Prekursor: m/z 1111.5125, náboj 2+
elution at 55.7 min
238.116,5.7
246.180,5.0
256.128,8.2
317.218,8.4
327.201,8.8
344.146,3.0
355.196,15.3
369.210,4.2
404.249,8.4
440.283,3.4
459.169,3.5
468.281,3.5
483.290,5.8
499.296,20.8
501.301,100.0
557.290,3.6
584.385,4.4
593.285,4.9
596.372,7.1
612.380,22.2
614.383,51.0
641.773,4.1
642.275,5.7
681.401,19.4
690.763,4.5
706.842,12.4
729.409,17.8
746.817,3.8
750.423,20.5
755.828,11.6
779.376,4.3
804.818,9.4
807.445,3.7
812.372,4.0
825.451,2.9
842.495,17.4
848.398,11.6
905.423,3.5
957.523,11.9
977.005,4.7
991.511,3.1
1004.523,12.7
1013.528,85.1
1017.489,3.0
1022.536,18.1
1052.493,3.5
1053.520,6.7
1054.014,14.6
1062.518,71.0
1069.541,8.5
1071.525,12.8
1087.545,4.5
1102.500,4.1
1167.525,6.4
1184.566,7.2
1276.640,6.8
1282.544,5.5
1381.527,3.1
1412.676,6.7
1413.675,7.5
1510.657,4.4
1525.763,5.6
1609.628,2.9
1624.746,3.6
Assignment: TLQRLS[Phospho]S[Phospho]GFDDIDLPSAVK
P(correct): 0.98
Formula: C90H150N24O37P2; Bond coverage: 12 of 18; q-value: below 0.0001; Species: Homo sapiens; Measured neutral mass: 2221.010 Da; Order not fixed by the main ion series: T1-R4, G8-D10, V18-K19
Annotation: 238.116 is PSA-H2O internal | 246.180 is y2 | 256.128 is PSA internal | 317.218 is y3 | 344.146 is DDI internal | 355.196 is PSAV internal | 369.210 is LPSA internal | 404.249 is y4 | 459.169 is DDID internal | 483.290 is y5-H2O | 499.296 is b4 | 501.301 is y5 | 584.385 is a5 | 596.372 is y6-H2O | 612.380 is b5 | 614.383 is y6 | 641.773 is b11-H3PO4^2 | 642.275 is b11-H3PO4^2 13C | 681.401 is b6-H3PO4 | 690.763 is b11^2 | 729.409 is y7 | 755.828 is b13-H3PO4^2 | 779.376 is b6 | 804.818 is b13^2 | 812.372 is b14-H3PO4^2 | 842.495 is y8 | 848.398 is b7-H3PO4 | 905.423 is b8-H3PO4 | 957.523 is y9 | 1052.493 is b9-H3PO4 | 1062.518 is p-H3PO4^2 | 1102.500 is p-H2O^2 | 1167.525 is b10-H3PO4 | 1276.640 is y12 | 1282.544 is b11-H3PO4 | 1510.657 is b13-H3PO4

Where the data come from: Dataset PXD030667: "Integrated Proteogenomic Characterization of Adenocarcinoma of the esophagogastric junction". Sample species: Homo sapiens. Cleaved with trypsin. Instrument for these spectra: autoflex.